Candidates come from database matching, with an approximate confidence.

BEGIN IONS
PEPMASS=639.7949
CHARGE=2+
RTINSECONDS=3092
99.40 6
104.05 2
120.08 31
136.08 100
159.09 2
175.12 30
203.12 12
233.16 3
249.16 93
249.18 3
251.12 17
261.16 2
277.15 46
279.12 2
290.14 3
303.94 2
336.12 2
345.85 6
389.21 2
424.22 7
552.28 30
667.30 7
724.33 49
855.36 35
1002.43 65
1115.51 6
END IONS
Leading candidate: YLFMGDYVDR
Match probability: 99%
Molecular formula: C59H83N13O17S
Mass error: +0.1 ppm
Explained intensity: 95%
Cleavages seen: 9 of 9
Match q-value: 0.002
Precursor neutral mass: 1277.575 Da
Cleavage: one end was not made by the enzyme
Order not shown by the fragments: none
Fragment annotation: {"Imm-M": 104.05, "Imm-F": 120.08, "Imm-Y": 136.08, "y1+": 175.12, "internal LF-CO": 233.16, "a2+": 249.16, "internal FM-CO": 251.12, "internal LF": 261.16, "b2+": 277.15, "internal FM": 279.12, "y2+": 290.14, "internal GDY": 336.12, "y3+": 389.21, "b3+": 424.22, "y4+": 552.28, "y5+": 667.30, "y6+": 724.33, "y7+": 855.36, "y8+": 1002.43, "y9+": 1115.51}

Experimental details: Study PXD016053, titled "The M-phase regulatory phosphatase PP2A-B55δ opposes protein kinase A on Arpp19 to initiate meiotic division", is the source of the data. The sample derives from Xenopus laevis. Proteins trypsin-digested overnight, desalted on ZipTip C18; nanoLC (50 cm PepMap C18, 98 min gradient) on Q Exactive Plus, full scan 70,000 resolution, HCD Top20 data-dependent MS/MS. The proteins were cleaved with trypsin. Instrument used: Q Exactive Plus.